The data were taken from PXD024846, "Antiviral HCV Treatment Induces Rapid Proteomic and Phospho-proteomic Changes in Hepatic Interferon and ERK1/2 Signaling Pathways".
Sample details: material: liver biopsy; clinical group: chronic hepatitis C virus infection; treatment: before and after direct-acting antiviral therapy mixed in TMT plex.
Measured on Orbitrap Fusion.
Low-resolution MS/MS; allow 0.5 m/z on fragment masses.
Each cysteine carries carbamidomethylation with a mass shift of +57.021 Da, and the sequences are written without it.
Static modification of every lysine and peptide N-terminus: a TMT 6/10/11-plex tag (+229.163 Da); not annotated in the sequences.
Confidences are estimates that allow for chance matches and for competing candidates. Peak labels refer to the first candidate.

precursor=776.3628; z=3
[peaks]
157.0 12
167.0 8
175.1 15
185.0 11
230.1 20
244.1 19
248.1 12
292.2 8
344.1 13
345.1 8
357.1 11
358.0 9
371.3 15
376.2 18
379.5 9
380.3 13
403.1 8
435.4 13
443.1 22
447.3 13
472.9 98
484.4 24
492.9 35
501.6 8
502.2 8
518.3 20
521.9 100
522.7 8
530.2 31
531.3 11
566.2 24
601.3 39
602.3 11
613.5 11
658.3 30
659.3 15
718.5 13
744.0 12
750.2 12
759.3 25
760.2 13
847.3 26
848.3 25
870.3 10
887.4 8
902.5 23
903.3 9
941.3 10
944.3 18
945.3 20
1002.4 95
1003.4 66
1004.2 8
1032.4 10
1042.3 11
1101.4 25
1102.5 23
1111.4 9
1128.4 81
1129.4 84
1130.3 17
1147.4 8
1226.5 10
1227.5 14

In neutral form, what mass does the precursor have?
Mass (neutral) 2326.067 Da, computed as (m/z − 1.00728) × 3.

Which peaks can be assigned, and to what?
175.1 = y1, 403.1 = y3, 566.2 = y4, 848.3 = y6, 945.3 = y7, 1042.3 = y8, 521.9 = y8(2+), 1129.4 = y9, 1226.5 = y10, 344.1 = b1, 443.1 = b2, 530.2 = b3, 601.3 = b4, 658.3 = b5, 759.3 = b6, 887.4 = b7, 1002.4 = b8, 501.6 = b8(2+), 1101.4 = b9, 157.0 = y1-H2O, 750.2 = y6-H3PO4, 847.3 = y7-H3PO4, 944.3 = y8-H3PO4, 1111.4 = y9-H2O, 1128.4 = y10-H3PO4, 1227.5 = y11-H3PO4, 472.9 = y8-H3PO4(2+) or y7(2+), 744.0 = prec-H3PO4(3+), 531.3 = b3 M+1, 602.3 = b4 M+1, 659.3 = b5 M+1, 760.2 = b6 M+1, 1003.4 = b8 M+1, 1130.3 = y9 M+1

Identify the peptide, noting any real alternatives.
NVSAGTQDVPSPPS[Phospho]DYVER
Estimated confidence: 95%